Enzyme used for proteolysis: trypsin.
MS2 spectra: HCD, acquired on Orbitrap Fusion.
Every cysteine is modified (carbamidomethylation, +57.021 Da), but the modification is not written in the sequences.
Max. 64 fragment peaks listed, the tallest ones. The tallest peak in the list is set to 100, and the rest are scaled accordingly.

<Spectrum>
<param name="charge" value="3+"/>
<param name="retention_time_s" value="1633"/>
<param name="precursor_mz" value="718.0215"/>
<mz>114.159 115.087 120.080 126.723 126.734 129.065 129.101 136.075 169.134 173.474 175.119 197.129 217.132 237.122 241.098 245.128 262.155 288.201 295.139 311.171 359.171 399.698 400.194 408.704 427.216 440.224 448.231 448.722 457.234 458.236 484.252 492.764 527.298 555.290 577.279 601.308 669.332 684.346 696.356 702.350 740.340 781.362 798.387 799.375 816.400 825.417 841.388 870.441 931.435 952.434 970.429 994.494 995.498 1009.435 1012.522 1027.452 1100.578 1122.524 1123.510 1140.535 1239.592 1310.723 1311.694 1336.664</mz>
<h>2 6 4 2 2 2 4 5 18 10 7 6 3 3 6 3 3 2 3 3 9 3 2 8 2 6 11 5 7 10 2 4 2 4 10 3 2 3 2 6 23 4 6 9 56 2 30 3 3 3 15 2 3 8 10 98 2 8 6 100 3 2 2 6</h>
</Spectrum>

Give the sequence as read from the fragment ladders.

The precursor appears at m/z 718.0215 with charge 3+; its neutral mass is 2151.043 Da.

The y ladder begins at 19.018 (water plus a proton) and is read from the C-terminus:
y1 175.119: +156.101 = R
y2 288.201: +113.082 = L/I
y3 448.231: +160.030 = C(+57.02)
y4 577.279: +129.048 = E
y5 740.340: +163.061 = Y
y6 841.388: +101.048 = T
y7 970.429: +129.041 = E
y8 1027.452: +57.023 = G
y9 1140.535: +113.083 = L/I
y10 1239.592: +99.057 = V
y11 1336.664: +97.072 = P
From the final y ion to the full peptide (MH+): 815.39 = unidentified residues

b-ion ladder, read starting at the N-terminus, from a single proton (1.007):
b? 129.065: +128.058 = a gap (could be Q, or A + G, in either order)
b? 458.236: +329.171 = unidentified residues
b? 555.290: +97.054 = P
b? 702.350: +147.060 = F
b? 816.400: +114.050 = N
b? 1012.522: +196.122 = a gap (could be P + V, in either order)

These steps get as far as [128.058][329.171]PFNPVLGETYECLR, leaving the gaps open. Leu and Ile weigh the same, so both are written L.

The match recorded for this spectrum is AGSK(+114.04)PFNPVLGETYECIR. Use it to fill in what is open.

AG accounts for the 128.058 gap (calc. 128.059).
SK(+114.04) accounts for the 329.171 gap (calc. 329.170).
Peptide mass: 2151.042 Da (calculated).

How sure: 99%
Ion assignments:
mz,ion
1140.535,y9
1027.452,y8
816.400,b7
841.388,y6
740.340,y5
169.134,internal PV-CO
970.429,y7
448.231,y3
458.236,b4
1012.522,b9
577.279,y4
359.171,internal PFN
408.704,b7 2+
1122.524,y9-H2O
1009.435,y8-H2O
175.119,y1
457.234,b8 2+
702.350,b6
440.224,b4-H2O
798.387,b7-H2O
1336.664,y11
1123.510,y9-NH3
197.129,internal PV
136.075,Y immonium
448.722,b8-NH3 2+
120.080,F immonium
555.290,b5
399.698,b7-H2O 2+
1239.592,y10
311.171,internal NPV
601.308,internal K(+114.04)PFN
217.132,internal PF-CO
245.128,internal PF
995.498,b9-NH3
684.346,b6-H2O
527.298,a5
484.252,internal GSK(+114.04)P
400.194,b7-NH3 2+
288.201,y2
129.065,b2